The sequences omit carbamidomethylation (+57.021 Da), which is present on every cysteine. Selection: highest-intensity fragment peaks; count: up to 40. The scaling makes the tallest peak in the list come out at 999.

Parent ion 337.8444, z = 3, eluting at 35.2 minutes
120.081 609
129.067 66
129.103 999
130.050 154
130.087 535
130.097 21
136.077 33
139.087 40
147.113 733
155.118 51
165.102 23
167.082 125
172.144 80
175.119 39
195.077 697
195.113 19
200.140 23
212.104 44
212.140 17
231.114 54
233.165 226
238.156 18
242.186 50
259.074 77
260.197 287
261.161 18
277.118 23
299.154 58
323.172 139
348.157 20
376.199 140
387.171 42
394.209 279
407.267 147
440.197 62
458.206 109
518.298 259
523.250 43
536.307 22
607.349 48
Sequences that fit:
  EM[Oxidation]KAEFIK (99%)
Modified residues: oxidation on M2; Formula: C45H74N10O14S; Monoisotopic mass: 1010.5107 Da; Mass error: +0.7 ppm; Bond coverage: 5 of 7; Species: Homo sapiens
Assigned peaks: 120.081 imm. F, 129.103 y1-18, 130.087 y1-17, 147.113 y1, 172.144 int KA-28, 200.140 int KA, 233.165 int FI-28, 242.186 y2-18, 259.074 b2-18, 260.197 y2, 261.161 int FI, 277.118 int EF, 348.157 int AEF, 387.171 b3-18, 407.267 y3, 458.206 b4-18, 518.298 y4-18, 536.307 y4, 607.349 y5

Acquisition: Sample origin: Homo sapiens. Proteolysis was carried out with trypsin. Fragmentation | HCD.